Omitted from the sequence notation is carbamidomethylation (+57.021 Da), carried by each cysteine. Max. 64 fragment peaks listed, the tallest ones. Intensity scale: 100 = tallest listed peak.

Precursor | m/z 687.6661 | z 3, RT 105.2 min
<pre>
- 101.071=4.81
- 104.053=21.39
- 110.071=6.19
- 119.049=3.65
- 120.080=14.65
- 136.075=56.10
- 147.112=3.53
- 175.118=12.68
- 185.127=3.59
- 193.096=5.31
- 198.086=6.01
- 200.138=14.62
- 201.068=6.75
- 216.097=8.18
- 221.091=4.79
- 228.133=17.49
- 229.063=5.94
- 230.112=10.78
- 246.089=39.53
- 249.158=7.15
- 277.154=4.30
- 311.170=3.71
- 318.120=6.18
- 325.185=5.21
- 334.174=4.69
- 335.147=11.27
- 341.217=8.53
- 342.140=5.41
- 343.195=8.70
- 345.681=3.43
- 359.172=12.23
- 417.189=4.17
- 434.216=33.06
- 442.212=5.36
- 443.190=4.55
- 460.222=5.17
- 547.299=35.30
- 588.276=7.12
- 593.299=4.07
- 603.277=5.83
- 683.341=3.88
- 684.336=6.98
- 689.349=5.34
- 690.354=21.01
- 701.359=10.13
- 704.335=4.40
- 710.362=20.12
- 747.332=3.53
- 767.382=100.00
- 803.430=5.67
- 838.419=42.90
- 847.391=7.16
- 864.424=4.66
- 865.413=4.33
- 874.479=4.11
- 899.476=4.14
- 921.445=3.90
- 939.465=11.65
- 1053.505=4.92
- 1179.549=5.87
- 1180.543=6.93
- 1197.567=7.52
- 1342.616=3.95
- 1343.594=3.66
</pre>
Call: MNLTQLYGSNTAGYIVCR, probability 0.99
Mods: only the fixed ones; Matched intensity: 83%; Bond coverage: 16 of 17; Species: Homo sapiens; Precursor neutral mass: 2059.976 Da; Stretches of unproven order: M1-N2
Assignments:
<pre>
- 101.071=4.81 (immonium Q)
- 104.053=21.39 (immonium M)
- 110.071=6.19 (unassigned)
- 119.049=3.65 (unassigned)
- 120.080=14.65 (unassigned)
- 136.075=56.10 (immonium Y)
- 147.112=3.53 (unassigned)
- 175.118=12.68 (y1)
- 185.127=3.59 (unassigned)
- 193.096=5.31 (internal YG-28)
- 198.086=6.01 (internal NT-18)
- 200.138=14.62 (internal NL-28)
- 201.068=6.75 (unassigned)
- 216.097=8.18 (internal NT)
- 221.091=4.79 (internal YG)
- 228.133=17.49 (internal NL)
- 229.063=5.94 (b2-17)
- 230.112=10.78 (internal TQ)
- 246.089=39.53 (b2)
- 249.158=7.15 (internal LY-28)
- 277.154=4.30 (internal LY)
- 311.170=3.71 (unassigned)
- 318.120=6.18 (y2-17)
- 325.185=5.21 (internal LTQ-18)
- 334.174=4.69 (internal LYG)
- 335.147=11.27 (y2)
- 341.217=8.53 (unassigned)
- 342.140=5.41 (unassigned)
- 343.195=8.70 (internal LTQ)
- 345.681=3.43 (unassigned)
- 359.172=12.23 (b3)
- 417.189=4.17 (y3-17)
- 434.216=33.06 (y3)
- 442.212=5.36 (b4-18)
- 443.190=4.55 (b4-17)
- 460.222=5.17 (b4)
- 547.299=35.30 (y4)
- 588.276=7.12 (b5)
- 593.299=4.07 (unassigned)
- 603.277=5.83 (unassigned)
- 683.341=3.88 (unassigned)
- 684.336=6.98 (b6-17)
- 689.349=5.34 (unassigned)
- 690.354=21.01 (unassigned)
- 701.359=10.13 (b6)
- 704.335=4.40 (unassigned)
- 710.362=20.12 (y5)
- 747.332=3.53 (unassigned)
- 767.382=100.00 (y6)
- 803.430=5.67 (unassigned)
- 838.419=42.90 (y7)
- 847.391=7.16 (b7-17)
- 864.424=4.66 (b7)
- 865.413=4.33 (unassigned)
- 874.479=4.11 (unassigned)
- 899.476=4.14 (unassigned)
- 921.445=3.90 (b8)
- 939.465=11.65 (y8)
- 1053.505=4.92 (y9)
- 1179.549=5.87 (y11-18)
- 1180.543=6.93 (y11-17)
- 1197.567=7.52 (y11)
- 1342.616=3.95 (y12-18)
- 1343.594=3.66 (y12-17)
</pre>

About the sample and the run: Taxonomy: Homo sapiens. Sample details: material: cultured cells; method: SILAC triplex (light, medium, heavy), Q Exactive HCD DDA; mixed cell types: embryonic stem cells, embryonic stem cell-derived MSC, bone marrow-derived MSC; extract: nuclear protein fraction; fraction: 11. Proteins were digested with trypsin. For these spectra the fragmentation method was HCD.